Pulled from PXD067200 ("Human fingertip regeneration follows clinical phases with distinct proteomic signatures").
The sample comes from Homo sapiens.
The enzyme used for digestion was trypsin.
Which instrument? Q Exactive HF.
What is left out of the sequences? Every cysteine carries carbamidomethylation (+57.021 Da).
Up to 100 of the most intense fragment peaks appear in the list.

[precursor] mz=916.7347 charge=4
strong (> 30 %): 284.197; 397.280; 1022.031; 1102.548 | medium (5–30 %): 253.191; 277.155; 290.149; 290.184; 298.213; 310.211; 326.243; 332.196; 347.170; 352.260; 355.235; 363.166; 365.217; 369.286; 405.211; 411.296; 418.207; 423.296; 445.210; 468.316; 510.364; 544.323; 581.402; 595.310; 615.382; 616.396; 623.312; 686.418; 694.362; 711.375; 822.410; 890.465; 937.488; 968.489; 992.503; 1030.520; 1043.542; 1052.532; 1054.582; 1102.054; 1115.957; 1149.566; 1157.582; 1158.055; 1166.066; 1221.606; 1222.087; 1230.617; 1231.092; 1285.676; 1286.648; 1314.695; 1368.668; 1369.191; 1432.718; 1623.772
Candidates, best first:
  ALVLIAFAQYLQQCPFEDHVK(+43.01)LVNEVTEFAK | very weak, 30%
Observed mass: 3662.910 Da
What each peak is: 284.197 -> b3; 290.149 -> internal AFA; 298.213 -> internal LIA; 326.243 -> internal LVL; 332.196 -> internal IAF; 347.170 -> internal FAQ; 363.166 -> internal AQY; 365.217 -> y3; 369.286 -> a4; 397.280 -> b4; 405.211 -> internal QYL; 418.207 -> internal AFAQ; 510.364 -> b5; 581.402 -> b6; 595.310 -> y5; 1158.055 -> y19-18(2+); 1222.087 -> y20-18(2+); 1231.092 -> y20(2+); 1314.695 -> b22(2+)